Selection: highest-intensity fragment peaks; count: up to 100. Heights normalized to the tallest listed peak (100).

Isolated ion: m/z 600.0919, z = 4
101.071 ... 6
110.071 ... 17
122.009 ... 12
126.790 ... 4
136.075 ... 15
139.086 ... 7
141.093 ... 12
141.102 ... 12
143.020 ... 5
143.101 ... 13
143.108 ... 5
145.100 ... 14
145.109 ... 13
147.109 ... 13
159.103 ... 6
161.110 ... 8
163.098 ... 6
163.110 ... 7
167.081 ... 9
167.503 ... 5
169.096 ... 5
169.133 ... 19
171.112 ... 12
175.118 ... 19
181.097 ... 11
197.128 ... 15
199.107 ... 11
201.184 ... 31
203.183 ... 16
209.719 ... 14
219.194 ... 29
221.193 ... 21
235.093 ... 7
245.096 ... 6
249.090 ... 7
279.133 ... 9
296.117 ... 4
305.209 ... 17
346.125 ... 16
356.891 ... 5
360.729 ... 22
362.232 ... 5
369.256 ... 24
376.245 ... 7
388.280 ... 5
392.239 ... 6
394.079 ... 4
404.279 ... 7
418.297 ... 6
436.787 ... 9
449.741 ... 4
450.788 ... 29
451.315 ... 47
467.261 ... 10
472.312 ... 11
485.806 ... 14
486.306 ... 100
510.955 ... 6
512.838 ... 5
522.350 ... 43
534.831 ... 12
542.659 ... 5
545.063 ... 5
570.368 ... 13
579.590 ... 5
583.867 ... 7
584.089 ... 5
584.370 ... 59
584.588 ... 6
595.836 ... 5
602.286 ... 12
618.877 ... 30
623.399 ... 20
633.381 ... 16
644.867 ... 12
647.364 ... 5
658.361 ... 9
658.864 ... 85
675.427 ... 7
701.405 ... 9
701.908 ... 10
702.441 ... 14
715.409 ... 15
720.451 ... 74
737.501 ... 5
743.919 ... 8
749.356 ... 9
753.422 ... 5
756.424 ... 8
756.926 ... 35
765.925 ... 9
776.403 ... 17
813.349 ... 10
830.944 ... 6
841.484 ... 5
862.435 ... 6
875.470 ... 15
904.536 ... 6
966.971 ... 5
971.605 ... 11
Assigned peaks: 451.315 = y1; 522.350 = y2; 623.399 = y3; 720.451 = y4; 360.729 = y4²⁺; 737.501 = b1; 369.256 = b1²⁺; 450.788 = b2²⁺; 971.605 = b3; 486.306 = b3²⁺; 534.831 = b4²⁺; 584.370 = b5²⁺; 658.864 = b6²⁺; 715.409 = b7²⁺; 765.925 = b8²⁺; 702.441 = y4-H2O; 904.536 = y6-CH4SO; 756.926 = b8-H2O²⁺; 584.089 = p-CH4SO⁴⁺; 595.836 = p-NH3⁴⁺; 141.102 = int. AP-CO; 169.096 = int. AP; 169.133 = int. PV-CO; 171.112 = int. PT-CO; 181.097 = int. PT-H2O; 197.128 = int. PV; 199.107 = int. PT; 249.090 = int. TM[Oxidation]; 346.125 = int. PVC[Methylthio]; 136.075 = imm(Y); 305.209 = tag ion
Assignment: [iTRAQ8plex]-K[iTRAQ8plex]YAPVC[Methylthio]ITM[Oxidation]PTAK[iTRAQ8plex], probability 99%
Mods: an iTRAQ 8-plex tag on the N-terminus, an iTRAQ 8-plex tag on K1, methylthio (MMTS) blocking on C6, oxidation on M9 and an iTRAQ 8-plex tag on K13
Calculated mass: 2396.3398 Da
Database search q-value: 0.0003

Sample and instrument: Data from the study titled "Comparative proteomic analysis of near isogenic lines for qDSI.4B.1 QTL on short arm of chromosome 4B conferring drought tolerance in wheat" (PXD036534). Sample organism: Triticum aestivum. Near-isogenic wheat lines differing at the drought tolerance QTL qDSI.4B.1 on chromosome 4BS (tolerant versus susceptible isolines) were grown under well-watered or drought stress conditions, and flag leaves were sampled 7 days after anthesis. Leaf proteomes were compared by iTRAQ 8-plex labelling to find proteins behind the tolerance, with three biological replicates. Conditions of this sample: strain: near-isogenic line pair qDSI.4B.1-8; material: flag leaf; time: 7 days after anthesis; fraction: 8. Proteins were digested with trypsin. Acquisition was done on Q Exactive HF.